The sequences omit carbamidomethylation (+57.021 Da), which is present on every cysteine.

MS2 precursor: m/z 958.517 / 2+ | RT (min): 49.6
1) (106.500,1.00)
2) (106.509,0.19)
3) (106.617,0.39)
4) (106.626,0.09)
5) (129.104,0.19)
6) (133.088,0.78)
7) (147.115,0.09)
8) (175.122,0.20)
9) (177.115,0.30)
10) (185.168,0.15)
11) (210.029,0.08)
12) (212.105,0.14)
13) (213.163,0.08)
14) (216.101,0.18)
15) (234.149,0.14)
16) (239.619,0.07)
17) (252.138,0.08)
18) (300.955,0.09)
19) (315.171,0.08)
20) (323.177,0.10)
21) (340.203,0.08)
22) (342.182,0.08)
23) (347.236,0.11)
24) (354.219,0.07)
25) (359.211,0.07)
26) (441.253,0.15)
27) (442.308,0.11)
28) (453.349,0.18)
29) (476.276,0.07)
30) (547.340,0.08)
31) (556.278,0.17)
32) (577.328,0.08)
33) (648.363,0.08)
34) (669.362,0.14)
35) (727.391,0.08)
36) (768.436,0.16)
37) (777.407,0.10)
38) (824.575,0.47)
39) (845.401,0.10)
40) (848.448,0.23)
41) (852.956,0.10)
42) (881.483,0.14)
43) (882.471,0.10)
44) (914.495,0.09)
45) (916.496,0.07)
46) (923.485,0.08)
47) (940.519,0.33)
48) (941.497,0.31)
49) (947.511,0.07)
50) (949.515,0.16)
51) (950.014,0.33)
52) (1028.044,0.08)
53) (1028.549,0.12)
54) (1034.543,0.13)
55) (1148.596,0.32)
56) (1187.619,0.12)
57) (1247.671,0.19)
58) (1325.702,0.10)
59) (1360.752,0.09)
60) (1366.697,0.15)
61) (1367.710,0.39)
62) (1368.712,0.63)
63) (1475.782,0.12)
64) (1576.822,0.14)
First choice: [+26.0157]-ANKTDLVNSVAEATELSK - strong, 85%
PTMs: an acetaldehyde adduct on the N-terminus
Explained intensity: 33%
Bonds covered: 16 of 17
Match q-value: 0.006
Source protein: HU family DNA-binding protein (hbs, A0A1D2JWY2)
Location: 2-19
Protein's organism: Brochothrix thermosphacta
Observed mass: 1915.019 Da
Order not fixed by the main ion series: A1-N2
Fragment annotation:
1) (106.500,1.00) "?"
2) (106.509,0.19) "?"
3) (106.617,0.39) "?"
4) (106.626,0.09) "?"
5) (129.104,0.19) "y1-H2O"
6) (133.088,0.78) "?"
7) (147.115,0.09) "y1"
8) (175.122,0.20) "?"
9) (177.115,0.30) "?"
10) (185.168,0.15) "?"
11) (210.029,0.08) "?"
12) (212.105,0.14) "b2"
13) (213.163,0.08) "?"
14) (216.101,0.18) "?"
15) (234.149,0.14) "y2"
16) (239.619,0.07) "?"
17) (252.138,0.08) "?"
18) (300.955,0.09) "?"
19) (315.171,0.08) "?"
20) (323.177,0.10) "b3-NH3"
21) (340.203,0.08) "b3"
22) (342.182,0.08) "?"
23) (347.236,0.11) "y3"
24) (354.219,0.07) "?"
25) (359.211,0.07) "?"
26) (441.253,0.15) "b4"
27) (442.308,0.11) "?"
28) (453.349,0.18) "?"
29) (476.276,0.07) "y4"
30) (547.340,0.08) "?"
31) (556.278,0.17) "b5"
32) (577.328,0.08) "y5"
33) (648.363,0.08) "y6"
34) (669.362,0.14) "b6"
35) (727.391,0.08) "?"
36) (768.436,0.16) "b7"
37) (777.407,0.10) "y7"
38) (824.575,0.47) "?"
39) (845.401,0.10) "?"
40) (848.448,0.23) "y8"
41) (852.956,0.10) "y16^2+"
42) (881.483,0.14) "?"
43) (882.471,0.10) "b8"
44) (914.495,0.09) "?"
45) (916.496,0.07) "?"
46) (923.485,0.08) "?"
47) (940.519,0.33) "?"
48) (941.497,0.31) "?"
49) (947.511,0.07) "y9"
50) (949.515,0.16) "precursor-H2O^2+"
51) (950.014,0.33) "precursor-NH3^2+"
52) (1028.044,0.08) "?"
53) (1028.549,0.12) "?"
54) (1034.543,0.13) "y10"
55) (1148.596,0.32) "y11"
56) (1187.619,0.12) "?"
57) (1247.671,0.19) "y12"
58) (1325.702,0.10) "?"
59) (1360.752,0.09) "y13"
60) (1366.697,0.15) "?"
61) (1367.710,0.39) "?"
62) (1368.712,0.63) "?"
63) (1475.782,0.12) "y14"
64) (1576.822,0.14) "y15"

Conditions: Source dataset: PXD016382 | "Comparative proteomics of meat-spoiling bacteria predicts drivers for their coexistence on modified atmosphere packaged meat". Conditions of this sample: material: bacterial cells; medium: meat simulation medium; time: exponential growth phase. Protein digestion was performed with trypsin. The instrument in this experiment was Q Exactive HF-X; ions were fragmented by HCD.